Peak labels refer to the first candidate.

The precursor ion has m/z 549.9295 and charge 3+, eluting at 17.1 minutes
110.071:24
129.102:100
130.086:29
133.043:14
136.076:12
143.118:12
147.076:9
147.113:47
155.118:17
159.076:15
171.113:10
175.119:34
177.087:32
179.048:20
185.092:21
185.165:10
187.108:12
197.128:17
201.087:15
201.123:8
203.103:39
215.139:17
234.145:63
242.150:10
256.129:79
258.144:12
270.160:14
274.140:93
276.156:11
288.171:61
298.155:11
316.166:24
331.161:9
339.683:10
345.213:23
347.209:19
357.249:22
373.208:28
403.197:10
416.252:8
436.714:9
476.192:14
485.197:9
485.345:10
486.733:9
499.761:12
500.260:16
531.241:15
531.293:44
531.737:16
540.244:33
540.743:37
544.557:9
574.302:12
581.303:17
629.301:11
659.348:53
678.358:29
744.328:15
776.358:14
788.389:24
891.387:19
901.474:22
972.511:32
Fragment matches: 147.11 = y1, 357.25 = y3, 574.30 = y5, 776.36 = y7, 891.39 = y8, 436.71 = b7^2+, 129.10 = y1-H2O, 130.09 = y1-NH3, 133.04 = C(cam) immonium
What it could be:
  KRQNTEDSDGC(+57.02)PLK (90%)
Modified residues: carbamidomethylation on C11
Theoretical neutral mass: 1646.7682 Da
Matched intensity: 18%
Backbone bonds with an ion: 5 of 13
Organism: Bos taurus
Observed mass: 1646.767 Da
Order not shown by the fragments: K1-E6, S8-D9, G10-C11, P12-L13

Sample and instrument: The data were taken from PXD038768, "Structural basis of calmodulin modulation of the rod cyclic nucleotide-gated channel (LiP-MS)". This one is from Bos taurus. Experimental condition: material: rod outer segment membranes. The peptides result from digestion with trypsin. MS instrument: Orbitrap Exploris 480 | fragmentation: HCD.